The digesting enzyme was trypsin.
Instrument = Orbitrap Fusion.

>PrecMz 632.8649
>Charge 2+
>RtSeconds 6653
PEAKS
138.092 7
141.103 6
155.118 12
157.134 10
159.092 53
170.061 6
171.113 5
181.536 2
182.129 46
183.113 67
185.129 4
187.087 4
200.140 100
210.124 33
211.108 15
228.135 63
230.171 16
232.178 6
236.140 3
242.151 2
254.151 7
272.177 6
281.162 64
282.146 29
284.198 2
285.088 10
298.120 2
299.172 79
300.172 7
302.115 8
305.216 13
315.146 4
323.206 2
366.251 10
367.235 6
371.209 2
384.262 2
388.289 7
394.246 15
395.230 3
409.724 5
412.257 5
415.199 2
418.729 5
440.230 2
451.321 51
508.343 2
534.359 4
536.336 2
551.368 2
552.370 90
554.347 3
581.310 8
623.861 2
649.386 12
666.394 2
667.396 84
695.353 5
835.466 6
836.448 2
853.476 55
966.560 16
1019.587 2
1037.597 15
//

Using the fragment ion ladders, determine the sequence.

With a charge of 2+, the precursor at m/z 632.8649 amounts to 1263.715 Da as a neutral molecule.

y-ion ladder, read starting at the C-terminus, from H2O plus a proton (19.018):
y1 451.321: +432.303 = K(+304.21)
y2 552.370: +101.049 = T
y3 667.396: +115.026 = D
y4 853.476: +186.080 = W
y5 966.560: +113.084 = L/I
y6 1037.597: +71.037 = A
The gap from the last y ion to the whole peptide (MH+) is 227.13, which corresponds to possibly A + R, or L/I + N, or Q + V

The b series goes from the N-terminus, and its starting value is a proton (1.007):
b2 228.135: +227.128 = possibly A + R, or L/I + N, or Q + V
b3 299.172: +71.037 = A
b4 412.257: +113.085 = L/I

That gives {227.128}ALWDTK[+304.2071]; these steps do not settle the rest. Leu and Ile weigh the same, so both are written L.

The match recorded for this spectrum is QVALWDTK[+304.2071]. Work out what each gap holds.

- QV: calculated 227.127, observed 227.128
The peptide's calculated mass is 1263.715 Da.

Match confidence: confident, 99%
Peak annotations: 451.321 is y1; 552.370 is y2; 667.396 is y3; 853.476 is y4; 966.560 is y5; 1037.597 is y6; 228.135 is b2; 299.172 is b3; 412.257 is b4; 534.359 is y2-H2O; 649.386 is y3-H2O; 835.466 is y4-H2O; 836.448 is y4-NH3; 418.729 is y4-NH3^2+; 1019.587 is y6-H2O; 210.124 is b2-H2O; 211.108 is b2-NH3; 281.162 is b3-H2O; 282.146 is b3-NH3; 394.246 is b4-H2O; 395.230 is b4-NH3; 581.310 is b5-NH3; 695.353 is b6-H2O; 200.140 is a2; 384.262 is a4; 623.861 is precursor-H2O^2+; 157.134 is internal AL-CO; 171.113 is internal VA; 185.129 is internal AL; 272.177 is internal LW-CO; 284.198 is internal VAL; 300.172 is internal LW; 302.115 is internal WD; 371.209 is internal ALW; 415.199 is internal LWD; 159.092 is immonium W; 305.216 is intact tag